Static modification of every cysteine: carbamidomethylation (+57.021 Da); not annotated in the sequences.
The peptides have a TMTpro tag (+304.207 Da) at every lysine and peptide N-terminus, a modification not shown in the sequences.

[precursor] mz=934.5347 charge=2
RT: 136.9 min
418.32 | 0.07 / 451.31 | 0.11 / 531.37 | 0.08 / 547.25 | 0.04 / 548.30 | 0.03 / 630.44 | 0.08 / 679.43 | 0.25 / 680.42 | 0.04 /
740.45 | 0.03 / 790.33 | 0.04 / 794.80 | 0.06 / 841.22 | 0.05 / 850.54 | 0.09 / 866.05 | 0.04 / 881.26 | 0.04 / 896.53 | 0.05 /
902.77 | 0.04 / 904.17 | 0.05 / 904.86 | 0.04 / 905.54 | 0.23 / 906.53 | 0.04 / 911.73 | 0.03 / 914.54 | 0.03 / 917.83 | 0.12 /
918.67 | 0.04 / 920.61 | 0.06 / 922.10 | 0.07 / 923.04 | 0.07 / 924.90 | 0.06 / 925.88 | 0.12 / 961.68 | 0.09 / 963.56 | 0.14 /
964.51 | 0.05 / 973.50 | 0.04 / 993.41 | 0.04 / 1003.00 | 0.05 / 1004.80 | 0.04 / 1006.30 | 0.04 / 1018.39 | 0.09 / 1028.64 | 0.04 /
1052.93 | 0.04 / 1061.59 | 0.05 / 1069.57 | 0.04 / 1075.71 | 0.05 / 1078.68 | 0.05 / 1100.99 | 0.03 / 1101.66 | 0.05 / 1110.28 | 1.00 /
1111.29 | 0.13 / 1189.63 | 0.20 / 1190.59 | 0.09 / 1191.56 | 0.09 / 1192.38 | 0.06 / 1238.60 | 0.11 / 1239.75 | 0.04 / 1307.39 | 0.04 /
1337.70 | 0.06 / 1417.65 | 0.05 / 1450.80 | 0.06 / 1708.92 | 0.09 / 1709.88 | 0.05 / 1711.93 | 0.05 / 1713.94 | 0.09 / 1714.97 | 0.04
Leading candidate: LLVCDLGNPMK (99%)
Molecular formula: C70[13C]14H144N16[15N]4O22S2
Theoretical neutral mass: 1867.0557 Da
Intensity explained: 39%
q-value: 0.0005
Precursor neutral mass: 1867.055 Da
Stretches of unproven order: P9-M10
Fragment ions:
- 418.32: b1
- 451.31: y1
- 531.37: b2
- 630.44: b3
- 679.43: y3
- 680.42: y3 iso1
- 790.33: b4
- 850.54: y5
- 905.54: b5
- 906.53: b5 iso1
- 963.56: y6
- 964.51: y6 iso1
- 1018.39: b6
- 1061.59: y7-17
- 1075.71: b7
- 1078.68: y7
- 1189.63: b8
- 1190.59: b8 iso1
- 1238.60: y8
- 1239.75: y8 iso1
- 1337.70: y9
- 1417.65: b10
- 1450.80: y10

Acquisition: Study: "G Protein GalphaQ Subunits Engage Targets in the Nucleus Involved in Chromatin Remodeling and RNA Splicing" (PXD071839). Species: Homo sapiens. Sample details: strain: HEK293A; material: cells; extract: streptavidin pulldown of biotinylated proteins; multiplexed conditions: Galphaq(Q209L)-TurboID, Galphaq(wild type)-TurboID, TurboID-CaaX control. For digestion, trypsin was used. The spectra come from Orbitrap Fusion, and fragmentation was by CID. Fragment masses are of low resolution, good to about 0.5 m/z.